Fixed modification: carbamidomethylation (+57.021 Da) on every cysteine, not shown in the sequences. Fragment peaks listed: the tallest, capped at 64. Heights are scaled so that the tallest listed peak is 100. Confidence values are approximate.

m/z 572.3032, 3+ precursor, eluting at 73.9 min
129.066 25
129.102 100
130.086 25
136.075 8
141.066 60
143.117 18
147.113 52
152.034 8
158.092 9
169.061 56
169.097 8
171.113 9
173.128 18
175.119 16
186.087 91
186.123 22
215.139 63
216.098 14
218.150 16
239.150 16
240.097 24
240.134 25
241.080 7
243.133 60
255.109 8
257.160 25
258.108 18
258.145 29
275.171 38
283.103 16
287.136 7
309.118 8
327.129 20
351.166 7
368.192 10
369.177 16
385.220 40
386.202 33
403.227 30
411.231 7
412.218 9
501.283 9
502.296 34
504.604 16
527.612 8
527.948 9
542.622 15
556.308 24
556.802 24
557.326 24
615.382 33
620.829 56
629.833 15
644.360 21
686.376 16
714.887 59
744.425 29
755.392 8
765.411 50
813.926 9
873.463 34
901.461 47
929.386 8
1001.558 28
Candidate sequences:
* ANTGIEQKEELVQQK [0.99]
Modified residues: none; Chemical formula: C72H123N21O27; Calculated mass: 1713.8897 Da; Intensity explained: 72%; Backbone bonds with an ion: 12 of 14; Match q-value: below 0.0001; Protein match: Uncharacterized protein (TRIADDRAFT_60038, B3S747); Position in protein: 90-104; Order not shown by the fragments: A1-N2, E6-Q7
Ion assignments:
y1	147.11
y2	275.17
y3	403.23
y4	502.30
y5	615.38
y6	744.43
y7	873.46
y8	1001.56
y8^2+	501.28
y10^2+	629.83
y11^2+	686.38
y12^2+	714.89
y13^2+	765.41
b2	186.09
b3	287.14
y1-H2O	129.10
y1-NH3	130.09
y2-H2O	257.16
y2-NH3	258.15
y3-H2O	385.22
y3-NH3	386.20
y9-H2O^2+	556.31
y9-NH3^2+	556.80
y10-H2O^2+	620.83
y14-NH3^2+	813.93
b2-NH3	169.06
b4-NH3	327.13
a2	158.09
internal-GI-CO	143.12
internal-GI	171.11
internal-IE-CO	215.14
internal-NT	216.10
internal-EQ-H2O	240.10
internal-IE	243.13
internal-EQ	258.11

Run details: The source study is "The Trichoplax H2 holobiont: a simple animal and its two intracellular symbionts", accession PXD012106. The biological material was derived from Trichoplax sp. H2. Sample details: material: whole animals. Protease: trypsin. MS instrument: Q Exactive | fragmentation: HCD.